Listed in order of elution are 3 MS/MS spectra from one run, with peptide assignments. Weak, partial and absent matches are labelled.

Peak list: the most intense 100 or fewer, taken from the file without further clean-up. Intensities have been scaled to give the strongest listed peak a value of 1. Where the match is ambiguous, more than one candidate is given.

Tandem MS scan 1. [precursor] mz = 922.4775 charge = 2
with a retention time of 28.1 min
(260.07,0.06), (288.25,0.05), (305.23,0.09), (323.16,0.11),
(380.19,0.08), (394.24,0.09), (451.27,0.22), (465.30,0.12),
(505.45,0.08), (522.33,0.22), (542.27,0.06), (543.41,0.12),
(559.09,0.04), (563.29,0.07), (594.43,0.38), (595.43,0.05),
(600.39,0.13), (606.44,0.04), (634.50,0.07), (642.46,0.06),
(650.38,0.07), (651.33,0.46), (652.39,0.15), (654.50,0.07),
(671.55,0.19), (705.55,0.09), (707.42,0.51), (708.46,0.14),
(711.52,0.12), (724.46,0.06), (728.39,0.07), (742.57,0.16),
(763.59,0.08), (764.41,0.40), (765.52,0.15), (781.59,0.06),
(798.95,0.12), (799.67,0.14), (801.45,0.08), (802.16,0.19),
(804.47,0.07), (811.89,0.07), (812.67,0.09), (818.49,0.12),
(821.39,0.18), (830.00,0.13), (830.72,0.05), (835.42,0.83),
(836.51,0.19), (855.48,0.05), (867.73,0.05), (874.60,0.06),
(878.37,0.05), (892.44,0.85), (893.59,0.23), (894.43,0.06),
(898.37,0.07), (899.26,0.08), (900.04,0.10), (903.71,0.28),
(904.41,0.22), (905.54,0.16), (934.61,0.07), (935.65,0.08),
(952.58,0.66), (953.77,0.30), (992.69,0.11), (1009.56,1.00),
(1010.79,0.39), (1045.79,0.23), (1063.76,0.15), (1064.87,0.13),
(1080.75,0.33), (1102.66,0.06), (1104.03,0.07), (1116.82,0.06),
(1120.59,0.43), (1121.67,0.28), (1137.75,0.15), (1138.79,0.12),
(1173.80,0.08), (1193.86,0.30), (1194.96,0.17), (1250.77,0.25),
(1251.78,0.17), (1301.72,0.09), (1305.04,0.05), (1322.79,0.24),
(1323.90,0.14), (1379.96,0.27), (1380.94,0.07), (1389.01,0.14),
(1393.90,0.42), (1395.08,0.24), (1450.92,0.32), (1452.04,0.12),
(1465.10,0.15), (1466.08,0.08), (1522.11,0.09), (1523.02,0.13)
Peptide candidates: none found

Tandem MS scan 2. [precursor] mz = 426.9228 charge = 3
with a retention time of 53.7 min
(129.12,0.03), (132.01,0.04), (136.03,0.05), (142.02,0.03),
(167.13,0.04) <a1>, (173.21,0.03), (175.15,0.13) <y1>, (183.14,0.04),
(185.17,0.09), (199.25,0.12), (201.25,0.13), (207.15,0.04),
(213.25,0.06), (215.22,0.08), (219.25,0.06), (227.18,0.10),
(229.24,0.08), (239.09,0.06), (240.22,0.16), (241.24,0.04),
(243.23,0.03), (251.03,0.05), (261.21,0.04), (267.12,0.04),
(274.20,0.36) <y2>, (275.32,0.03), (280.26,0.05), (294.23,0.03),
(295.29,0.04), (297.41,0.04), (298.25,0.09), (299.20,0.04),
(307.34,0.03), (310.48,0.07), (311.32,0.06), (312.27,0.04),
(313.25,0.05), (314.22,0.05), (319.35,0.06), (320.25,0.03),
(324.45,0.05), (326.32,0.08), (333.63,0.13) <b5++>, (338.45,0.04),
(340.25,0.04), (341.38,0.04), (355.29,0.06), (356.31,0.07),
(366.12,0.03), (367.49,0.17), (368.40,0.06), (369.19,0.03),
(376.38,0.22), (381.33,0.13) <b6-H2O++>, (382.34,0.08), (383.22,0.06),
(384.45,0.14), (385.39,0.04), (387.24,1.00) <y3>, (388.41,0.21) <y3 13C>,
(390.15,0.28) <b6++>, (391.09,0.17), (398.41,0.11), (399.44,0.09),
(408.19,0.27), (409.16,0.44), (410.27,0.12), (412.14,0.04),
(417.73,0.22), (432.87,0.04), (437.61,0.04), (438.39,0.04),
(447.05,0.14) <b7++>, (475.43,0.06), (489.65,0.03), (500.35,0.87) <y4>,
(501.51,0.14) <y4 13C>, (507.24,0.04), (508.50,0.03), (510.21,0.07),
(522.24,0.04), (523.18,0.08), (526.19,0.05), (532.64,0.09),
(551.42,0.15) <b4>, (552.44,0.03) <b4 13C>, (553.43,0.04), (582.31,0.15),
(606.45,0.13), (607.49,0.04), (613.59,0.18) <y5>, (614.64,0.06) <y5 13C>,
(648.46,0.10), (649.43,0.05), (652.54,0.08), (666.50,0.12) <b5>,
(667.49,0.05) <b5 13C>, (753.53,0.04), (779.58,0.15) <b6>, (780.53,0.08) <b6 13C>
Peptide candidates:
  [Carbamidomethyl]-HKDIDILIVR - 35%
  HKD[Carbamidomethyl]IDILIVR - 10%
  H[Carbamidomethyl]KDIDILIVR - 10%
  HK[Carbamidomethyl]DIDILIVR - 10%
Same sequence; the site is what is uncertain.

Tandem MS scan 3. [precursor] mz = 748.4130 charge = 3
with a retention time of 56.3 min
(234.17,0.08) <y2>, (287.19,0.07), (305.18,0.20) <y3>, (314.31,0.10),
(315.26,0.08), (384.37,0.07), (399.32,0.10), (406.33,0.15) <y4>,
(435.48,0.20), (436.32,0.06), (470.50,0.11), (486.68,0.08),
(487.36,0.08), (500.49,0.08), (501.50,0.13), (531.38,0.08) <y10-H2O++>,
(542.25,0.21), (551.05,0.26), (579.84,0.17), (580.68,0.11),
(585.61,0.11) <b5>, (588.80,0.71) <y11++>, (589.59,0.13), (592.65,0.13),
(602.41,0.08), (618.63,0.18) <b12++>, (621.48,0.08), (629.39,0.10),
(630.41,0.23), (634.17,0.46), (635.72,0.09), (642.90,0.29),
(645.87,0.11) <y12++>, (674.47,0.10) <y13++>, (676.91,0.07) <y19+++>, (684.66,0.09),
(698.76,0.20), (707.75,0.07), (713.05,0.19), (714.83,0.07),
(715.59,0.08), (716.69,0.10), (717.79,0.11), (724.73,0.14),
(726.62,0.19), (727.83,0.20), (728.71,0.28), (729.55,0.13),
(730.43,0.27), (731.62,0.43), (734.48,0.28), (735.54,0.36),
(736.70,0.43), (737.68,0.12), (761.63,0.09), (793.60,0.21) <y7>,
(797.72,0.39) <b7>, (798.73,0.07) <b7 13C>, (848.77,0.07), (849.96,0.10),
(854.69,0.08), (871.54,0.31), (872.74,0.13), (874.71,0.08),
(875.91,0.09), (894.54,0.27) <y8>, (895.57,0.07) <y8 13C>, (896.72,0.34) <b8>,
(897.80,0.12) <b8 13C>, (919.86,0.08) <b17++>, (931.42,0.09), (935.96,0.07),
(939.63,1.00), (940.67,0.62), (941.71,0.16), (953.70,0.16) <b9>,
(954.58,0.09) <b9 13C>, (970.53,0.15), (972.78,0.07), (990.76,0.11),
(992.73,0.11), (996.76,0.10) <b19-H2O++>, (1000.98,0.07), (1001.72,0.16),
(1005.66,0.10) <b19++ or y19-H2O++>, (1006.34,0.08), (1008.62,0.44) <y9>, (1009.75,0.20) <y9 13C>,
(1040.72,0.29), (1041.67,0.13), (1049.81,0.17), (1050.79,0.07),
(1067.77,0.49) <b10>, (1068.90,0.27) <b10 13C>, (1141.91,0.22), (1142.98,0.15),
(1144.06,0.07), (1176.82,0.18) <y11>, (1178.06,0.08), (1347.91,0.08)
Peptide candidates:
  KSVK[Carbamyl]VIVVGNPANTNC[Carbamidomethyl]LTASK - 65%
  K[Carbamyl]SVKVIVVGNPANTNC[Carbamidomethyl]LTASK - 20%
Same sequence; the site is what is uncertain.

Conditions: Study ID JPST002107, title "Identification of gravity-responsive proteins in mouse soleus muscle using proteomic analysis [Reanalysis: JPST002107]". Origin (species): Mus musculus. Soleus muscle proteins, apparently split into soluble and insoluble fractions, tryptic digestion, LC-MS/MS data-dependent acquisition on LTQ Orbitrap Elite; Mascot search against UniProt, 1% FDR; label-free quantification in Progenesis. Conditions of this sample: strain: C57BL/6J; material: soleus muscle; treatment: spaceflight. Digestion of the proteins employed trypsin. MS used: LTQ Orbitrap Elite. Fragments were measured at unit resolution, so match them within 0.5 m/z.